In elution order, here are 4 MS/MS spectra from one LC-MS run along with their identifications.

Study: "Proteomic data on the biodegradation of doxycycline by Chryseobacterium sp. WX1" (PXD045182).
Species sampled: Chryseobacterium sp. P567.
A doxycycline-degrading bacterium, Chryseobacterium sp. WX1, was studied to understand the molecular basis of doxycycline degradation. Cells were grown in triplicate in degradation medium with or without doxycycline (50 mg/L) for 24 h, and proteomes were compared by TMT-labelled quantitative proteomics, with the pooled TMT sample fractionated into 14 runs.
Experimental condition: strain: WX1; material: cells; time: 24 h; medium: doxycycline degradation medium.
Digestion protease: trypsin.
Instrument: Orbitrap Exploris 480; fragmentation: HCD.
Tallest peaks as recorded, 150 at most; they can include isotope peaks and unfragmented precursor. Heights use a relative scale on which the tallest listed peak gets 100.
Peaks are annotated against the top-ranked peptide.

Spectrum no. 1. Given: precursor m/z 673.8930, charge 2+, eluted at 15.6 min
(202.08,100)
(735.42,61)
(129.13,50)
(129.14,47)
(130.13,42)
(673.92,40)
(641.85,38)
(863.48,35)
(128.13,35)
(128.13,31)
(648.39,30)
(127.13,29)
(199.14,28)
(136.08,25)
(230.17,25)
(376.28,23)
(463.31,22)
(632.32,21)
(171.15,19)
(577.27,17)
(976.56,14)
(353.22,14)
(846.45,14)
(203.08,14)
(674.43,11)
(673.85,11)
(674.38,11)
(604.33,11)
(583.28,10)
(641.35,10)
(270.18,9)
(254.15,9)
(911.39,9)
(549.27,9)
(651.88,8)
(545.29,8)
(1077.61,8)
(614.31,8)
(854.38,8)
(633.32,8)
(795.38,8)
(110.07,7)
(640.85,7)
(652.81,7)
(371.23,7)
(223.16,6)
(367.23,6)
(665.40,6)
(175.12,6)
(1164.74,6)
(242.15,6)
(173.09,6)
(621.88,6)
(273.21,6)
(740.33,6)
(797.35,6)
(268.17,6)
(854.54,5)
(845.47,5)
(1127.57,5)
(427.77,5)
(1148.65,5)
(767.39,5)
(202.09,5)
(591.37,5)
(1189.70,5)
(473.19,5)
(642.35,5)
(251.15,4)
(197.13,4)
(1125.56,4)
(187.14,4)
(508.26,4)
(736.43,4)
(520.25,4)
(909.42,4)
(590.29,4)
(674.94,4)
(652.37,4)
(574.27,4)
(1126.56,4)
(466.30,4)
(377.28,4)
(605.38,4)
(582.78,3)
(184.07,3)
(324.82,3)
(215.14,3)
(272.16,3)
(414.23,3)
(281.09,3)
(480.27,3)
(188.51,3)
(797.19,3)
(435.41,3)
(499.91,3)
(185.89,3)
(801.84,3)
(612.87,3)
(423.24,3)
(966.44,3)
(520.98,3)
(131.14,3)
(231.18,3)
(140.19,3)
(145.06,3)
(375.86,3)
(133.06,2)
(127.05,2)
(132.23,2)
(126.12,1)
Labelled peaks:
reporter ion	126.12
reporter ion	127.13
reporter ion	128.13
reporter ion	128.13
reporter ion	129.13
reporter ion	129.14
reporter ion	130.13
reporter ion	131.14
a2+	171.15
b2+	199.14
intact tag	230.17
intact tag M+1	231.18
int. VAT-H2O	254.15
b3+	270.18
int. VAT	272.16
b4-H2O+	353.22
b4+	371.23
y1+	376.28
y1+ M+1	377.28
int. ATLQ	414.23
y6-H2O++	423.24
y2+	463.31
b5-H2O+	466.30
y7-NH3++	480.27
y3+	591.37
y4+	648.39
y5+	735.42
y5+ M+1	736.43
y6-H2O+	845.47
y6-NH3+	846.45
y6+	863.48
y7+	976.56
y8+	1077.61
y9+	1148.65
Possible identities:
#1 VVATLQSGQSK(tmt) - 99%
Chemical formula: C55[13C]4H104N15[15N]O19 | Mass error: -4.0 ppm | Residues whose order the peaks leave open: none

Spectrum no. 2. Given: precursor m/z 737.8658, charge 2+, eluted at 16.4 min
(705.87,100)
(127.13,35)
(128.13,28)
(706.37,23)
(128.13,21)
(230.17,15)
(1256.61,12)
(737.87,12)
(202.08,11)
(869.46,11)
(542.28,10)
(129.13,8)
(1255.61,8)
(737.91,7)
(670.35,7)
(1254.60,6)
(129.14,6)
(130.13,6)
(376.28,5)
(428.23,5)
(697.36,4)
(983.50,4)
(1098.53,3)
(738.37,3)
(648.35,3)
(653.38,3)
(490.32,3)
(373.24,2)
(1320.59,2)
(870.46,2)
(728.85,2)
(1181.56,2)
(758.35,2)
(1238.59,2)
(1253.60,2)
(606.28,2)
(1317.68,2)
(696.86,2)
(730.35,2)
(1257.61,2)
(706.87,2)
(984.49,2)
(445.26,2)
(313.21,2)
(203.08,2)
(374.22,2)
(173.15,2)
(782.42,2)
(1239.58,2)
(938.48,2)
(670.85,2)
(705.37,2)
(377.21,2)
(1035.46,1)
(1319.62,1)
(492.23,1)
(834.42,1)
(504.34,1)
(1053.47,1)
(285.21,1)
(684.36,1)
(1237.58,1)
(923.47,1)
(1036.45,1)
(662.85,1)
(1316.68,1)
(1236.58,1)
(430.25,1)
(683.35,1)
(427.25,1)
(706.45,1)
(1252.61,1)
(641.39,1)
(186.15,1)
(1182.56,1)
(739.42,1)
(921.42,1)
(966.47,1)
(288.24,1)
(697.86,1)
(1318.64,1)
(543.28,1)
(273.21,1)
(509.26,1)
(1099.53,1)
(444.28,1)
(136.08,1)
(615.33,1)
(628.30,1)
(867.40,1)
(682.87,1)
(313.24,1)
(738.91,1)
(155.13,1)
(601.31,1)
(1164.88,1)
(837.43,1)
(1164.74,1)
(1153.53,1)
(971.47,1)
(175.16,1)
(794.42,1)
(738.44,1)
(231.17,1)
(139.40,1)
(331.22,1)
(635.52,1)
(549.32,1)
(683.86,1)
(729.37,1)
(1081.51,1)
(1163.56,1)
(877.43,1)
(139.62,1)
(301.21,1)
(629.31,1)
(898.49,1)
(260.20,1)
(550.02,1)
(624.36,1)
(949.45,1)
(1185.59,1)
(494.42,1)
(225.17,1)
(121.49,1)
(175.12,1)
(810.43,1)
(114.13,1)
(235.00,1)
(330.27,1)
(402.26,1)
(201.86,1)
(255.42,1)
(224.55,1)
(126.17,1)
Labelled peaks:
reporter ion	127.13
reporter ion	128.13
reporter ion	128.13
reporter ion	129.13
reporter ion	129.14
reporter ion	130.13
Y immonium	136.08
intact tag	230.17
intact tag M+1	231.17
y1+	376.28
b1+	377.21
b2-CH4SO+	428.23
y2+	490.32
b2+	492.23
b3-CH4SO+	542.28
b3-CH4SO+ M+1	543.28
b3+	606.28
b4-CH4SO+	629.31
y3+	653.38
parent-CH4SO++	705.87
parent-CH4SO++ M+1	706.37
parent-CH4SO++ M+2	706.87
parent-H2O++	728.85
parent++	737.87
parent++ M+1	738.37
b5-CH4SO+	758.35
y4+	782.42
y5+	869.46
y5+ M+1	870.46
y6-NH3+	966.47
y6+	983.50
b7-CH4SO+	1035.46
y7-NH3+	1081.51
y7+	1098.53
y7+ M+1	1099.53
Possible identities:
#1 (tmt)-M(ox)N(deam)NSEYNK(tmt) - 85%
Chemical formula: C56[13C]8H101N13[15N]2O22S | Mass error: -0.3 ppm | Residues whose order the peaks leave open: none

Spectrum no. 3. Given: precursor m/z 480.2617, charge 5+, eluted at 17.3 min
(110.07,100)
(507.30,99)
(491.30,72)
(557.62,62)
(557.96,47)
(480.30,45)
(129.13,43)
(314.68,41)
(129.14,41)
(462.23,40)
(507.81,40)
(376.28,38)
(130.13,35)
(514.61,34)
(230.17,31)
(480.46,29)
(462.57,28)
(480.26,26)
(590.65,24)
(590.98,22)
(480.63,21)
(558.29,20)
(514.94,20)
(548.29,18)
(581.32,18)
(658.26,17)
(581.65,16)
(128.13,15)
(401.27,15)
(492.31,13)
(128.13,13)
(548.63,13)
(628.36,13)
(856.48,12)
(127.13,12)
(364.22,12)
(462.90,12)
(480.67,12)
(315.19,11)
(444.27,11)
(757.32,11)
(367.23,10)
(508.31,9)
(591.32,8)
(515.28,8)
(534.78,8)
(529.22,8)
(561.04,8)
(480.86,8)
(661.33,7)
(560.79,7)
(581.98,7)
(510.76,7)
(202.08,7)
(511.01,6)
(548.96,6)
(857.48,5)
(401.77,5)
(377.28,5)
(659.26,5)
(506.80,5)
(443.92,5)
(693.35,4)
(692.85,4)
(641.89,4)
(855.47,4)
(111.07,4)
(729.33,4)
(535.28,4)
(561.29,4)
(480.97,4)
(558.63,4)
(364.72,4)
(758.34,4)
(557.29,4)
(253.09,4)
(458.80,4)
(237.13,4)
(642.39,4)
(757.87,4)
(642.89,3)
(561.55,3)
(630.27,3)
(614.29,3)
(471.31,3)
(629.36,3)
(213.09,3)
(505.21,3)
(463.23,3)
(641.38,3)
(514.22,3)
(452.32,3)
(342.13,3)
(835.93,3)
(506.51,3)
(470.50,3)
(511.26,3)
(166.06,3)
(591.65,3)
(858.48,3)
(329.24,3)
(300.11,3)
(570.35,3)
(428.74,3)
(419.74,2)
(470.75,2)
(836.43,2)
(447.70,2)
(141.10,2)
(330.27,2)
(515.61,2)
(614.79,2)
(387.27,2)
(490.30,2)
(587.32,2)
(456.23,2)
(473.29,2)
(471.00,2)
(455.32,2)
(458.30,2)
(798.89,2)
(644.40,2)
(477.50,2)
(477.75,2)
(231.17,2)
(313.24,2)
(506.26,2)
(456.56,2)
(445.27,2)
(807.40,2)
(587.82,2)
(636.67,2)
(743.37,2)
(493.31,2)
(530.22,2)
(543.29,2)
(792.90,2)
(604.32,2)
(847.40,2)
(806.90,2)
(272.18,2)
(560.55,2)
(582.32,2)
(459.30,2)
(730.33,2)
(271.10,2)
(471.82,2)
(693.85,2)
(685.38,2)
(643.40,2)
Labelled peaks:
H immonium	110.07
H immonium M+1	111.07
reporter ion	127.13
reporter ion	128.13
reporter ion	128.13
reporter ion	129.13
reporter ion	129.14
reporter ion	130.13
int. PN(deam)	213.09
intact tag	230.17
intact tag M+1	231.17
int. VH	237.13
int. HD	253.09
y3++	314.68
y3++ M+1	315.19
b1+	329.24
int. PDE	342.13
y4++	364.22
y4++ M+1	364.72
y1+	376.28
y1+ M+1	377.28
b3++	401.27
b3++ M+1	401.77
y5-H2O++	419.74
y5++	428.74
b7+++	443.92
b2+	444.27
b2+ M+1	445.27
int. K(tmt)P	455.32
y9+++	462.23
y9+++ M+1	462.57
y9+++ M+2	462.90
y9+++ M+3	463.23
y2-H2O+	473.29
parent^5	480.26
parent^5 M+1	480.46
parent^5 M+2	480.67
parent^5 M+3	480.86
y2+	491.30
y2+ M+1	492.31
y2+ M+2	493.31
b5++	507.30
b5++ M+1	507.81
b5++ M+2	508.31
b9+++	514.61
b9+++ M+1	514.94
b9+++ M+2	515.28
b9+++ M+3	515.61
int. PN(deam)C(cam)R	529.22
int. PN(deam)C(cam)R M+1	530.22
y7++	534.78
y7++ M+1	535.28
b10+++	557.62
b10+++ M+1	557.96
b10+++ M+2	558.29
b10+++ M+3	558.63
int. DK(tmt)P	570.35
b6++	587.32
b6++ M+1	587.82
b11+++	590.65
b11+++ M+1	590.98
b11+++ M+2	591.32
b11+++ M+3	591.65
y8-NH3++	604.32
y3+	628.36
y3+ M+1	629.36
int. DK(tmt)PN(deam)	685.38
y9++	692.85
y9++ M+1	693.35
y9++ M+2	693.85
y11++	798.89
b10++	835.93
b10++ M+1	836.43
y5+	856.48
y5+ M+1	857.48
y5+ M+2	858.48
Possible identities:
#1 (tmt)-VDK(tmt)PN(deam)C(cam)RPDEVHDK(tmt) - 99%
Chemical formula: C94[13C]12H172N25[15N]3O32S | Mass error: -0.2 ppm | Residues whose order the peaks leave open: P4-N5, P8-D9

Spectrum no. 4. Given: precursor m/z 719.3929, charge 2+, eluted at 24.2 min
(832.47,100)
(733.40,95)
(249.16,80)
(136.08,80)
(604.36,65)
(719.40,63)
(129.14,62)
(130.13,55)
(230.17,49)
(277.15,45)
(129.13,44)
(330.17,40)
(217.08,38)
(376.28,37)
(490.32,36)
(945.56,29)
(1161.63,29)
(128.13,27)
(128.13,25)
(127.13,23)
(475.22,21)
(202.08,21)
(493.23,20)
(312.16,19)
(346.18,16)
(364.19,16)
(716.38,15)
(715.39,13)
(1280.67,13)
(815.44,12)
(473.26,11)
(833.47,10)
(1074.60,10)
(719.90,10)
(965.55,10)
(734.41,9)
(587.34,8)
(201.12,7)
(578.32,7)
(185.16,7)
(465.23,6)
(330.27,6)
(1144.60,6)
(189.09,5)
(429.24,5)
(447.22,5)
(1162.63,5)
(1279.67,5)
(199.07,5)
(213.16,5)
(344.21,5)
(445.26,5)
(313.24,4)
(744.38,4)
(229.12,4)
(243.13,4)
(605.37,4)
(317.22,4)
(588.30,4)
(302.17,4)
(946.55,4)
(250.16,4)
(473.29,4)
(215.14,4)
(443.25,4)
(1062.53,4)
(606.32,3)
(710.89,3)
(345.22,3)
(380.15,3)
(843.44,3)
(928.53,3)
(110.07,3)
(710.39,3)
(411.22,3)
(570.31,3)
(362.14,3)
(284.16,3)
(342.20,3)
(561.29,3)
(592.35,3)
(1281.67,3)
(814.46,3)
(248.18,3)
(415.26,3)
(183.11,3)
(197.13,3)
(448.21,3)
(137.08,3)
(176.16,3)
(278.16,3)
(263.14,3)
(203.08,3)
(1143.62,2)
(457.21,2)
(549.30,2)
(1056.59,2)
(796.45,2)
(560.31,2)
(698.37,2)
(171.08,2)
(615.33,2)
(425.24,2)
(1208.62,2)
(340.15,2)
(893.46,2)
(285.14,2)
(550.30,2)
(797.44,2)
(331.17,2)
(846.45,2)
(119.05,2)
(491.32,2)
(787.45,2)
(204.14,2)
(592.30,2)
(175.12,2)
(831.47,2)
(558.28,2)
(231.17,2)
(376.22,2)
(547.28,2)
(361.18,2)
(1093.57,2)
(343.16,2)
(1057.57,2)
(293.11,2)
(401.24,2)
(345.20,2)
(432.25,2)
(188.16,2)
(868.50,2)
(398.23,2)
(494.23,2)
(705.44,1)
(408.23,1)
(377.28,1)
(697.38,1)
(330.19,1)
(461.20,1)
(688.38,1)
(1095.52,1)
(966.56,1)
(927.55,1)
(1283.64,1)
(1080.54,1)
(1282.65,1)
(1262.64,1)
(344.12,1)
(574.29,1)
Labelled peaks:
reporter ion	127.13
reporter ion	128.13
reporter ion	128.13
reporter ion	129.13
reporter ion	129.14
reporter ion	130.13
Y immonium	136.08
Y immonium M+1	137.08
int. LS-H2O	183.11
int. IV-CO	185.16
int. SE-CO	189.09
int. SE-H2O	199.07
int. LS	201.12
int. IV	213.16
int. EI-CO	215.14
int. SE	217.08
int. VE	229.12
intact tag	230.17
intact tag M+1	231.17
int. EI	243.13
a2+	249.16
a2+ M+1	250.16
b2+	277.15
b2+ M+1	278.16
int. LSE-H2O	312.16
int. LSE	330.17
int. LSE M+1	331.17
int. EIV	342.20
int. VEN	343.16
b3-H2O+	346.18
b3+	364.19
y1+	376.28
y1+ M+1	377.28
y5-NH3++	408.23
int. SEIV	429.24
int. LSEI	443.25
int. VENN	457.21
a4+	465.23
y2-NH3+	473.29
b4-H2O+	475.22
y2+	490.32
y2+ M+1	491.32
b4+	493.23
b4+ M+1	494.23
a5+	578.32
y3-NH3+	587.34
b5-H2O+	588.30
y3+	604.36
y3+ M+1	605.37
b5+	606.32
parent-H2O++	710.39
parent-H2O++ M+1	710.89
y4-H2O+	715.39
y4-NH3+	716.38
parent++	719.40
parent++ M+1	719.90
y4+	733.40
y4+ M+1	734.41
y5-H2O+	814.46
y5-NH3+	815.44
y5+	832.47
y5+ M+1	833.47
y6-H2O+	927.55
y6-NH3+	928.53
y6+	945.56
y6+ M+1	946.55
y7-H2O+	1056.59
y7-NH3+	1057.57
y7+	1074.60
y8-H2O+	1143.62
y8-NH3+	1144.60
y8+	1161.63
y8+ M+1	1162.63
Possible identities:
#1 YLSEIVENNK(tmt) - 99%
Chemical formula: C61[13C]4H105N14[15N]O21 | Mass error: -0.1 ppm | Residues whose order the peaks leave open: Y1-L2